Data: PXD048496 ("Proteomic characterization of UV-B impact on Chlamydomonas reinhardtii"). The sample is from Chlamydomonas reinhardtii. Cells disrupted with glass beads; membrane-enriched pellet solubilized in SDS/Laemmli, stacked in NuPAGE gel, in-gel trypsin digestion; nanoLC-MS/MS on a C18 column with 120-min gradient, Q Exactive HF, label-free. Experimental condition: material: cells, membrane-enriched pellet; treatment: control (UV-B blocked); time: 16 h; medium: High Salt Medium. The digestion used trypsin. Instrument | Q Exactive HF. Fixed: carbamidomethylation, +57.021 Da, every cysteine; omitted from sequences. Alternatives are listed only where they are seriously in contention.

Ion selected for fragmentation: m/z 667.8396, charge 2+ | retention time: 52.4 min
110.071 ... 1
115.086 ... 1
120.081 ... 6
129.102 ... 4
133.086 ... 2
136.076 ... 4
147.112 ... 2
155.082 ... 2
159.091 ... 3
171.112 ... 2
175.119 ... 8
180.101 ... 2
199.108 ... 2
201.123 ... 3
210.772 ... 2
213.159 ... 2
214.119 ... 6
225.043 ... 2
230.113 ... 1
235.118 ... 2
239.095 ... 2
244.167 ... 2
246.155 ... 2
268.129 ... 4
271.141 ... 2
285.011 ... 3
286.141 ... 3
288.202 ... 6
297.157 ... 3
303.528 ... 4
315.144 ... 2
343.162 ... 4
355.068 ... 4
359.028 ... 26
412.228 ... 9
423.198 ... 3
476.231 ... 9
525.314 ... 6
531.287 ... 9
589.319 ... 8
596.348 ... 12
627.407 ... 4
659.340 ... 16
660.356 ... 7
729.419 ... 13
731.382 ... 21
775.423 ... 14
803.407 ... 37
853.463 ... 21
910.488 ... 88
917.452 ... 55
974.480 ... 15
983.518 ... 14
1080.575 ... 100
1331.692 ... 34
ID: AAAFGWAAIGPM(ox)R
ID confidence: 99%
Close rivals: none in contention
Modified residues: oxidation on M12 | Formula: C61H91N17O15S | Monoisotopic mass: 1333.6601 Da | Intensity explained: 39% | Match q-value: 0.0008 | Measured neutral mass: 1333.665 Da | Residues the ladder does not order: G10-M12
What each peak is:
m/z 910.488: y9-CH4SO
m/z 917.452: y8
m/z 731.382: y7
m/z 974.480: y9
m/z 412.228: y4-CH4SO
m/z 476.231: y4
m/z 589.319: y5
m/z 175.119: y1
m/z 660.356: y6
m/z 120.081: imm(F)
m/z 525.314: y5-CH4SO
m/z 214.119: b3
m/z 159.091: imm(W)
m/z 315.144: int(GWA)
m/z 115.086: a2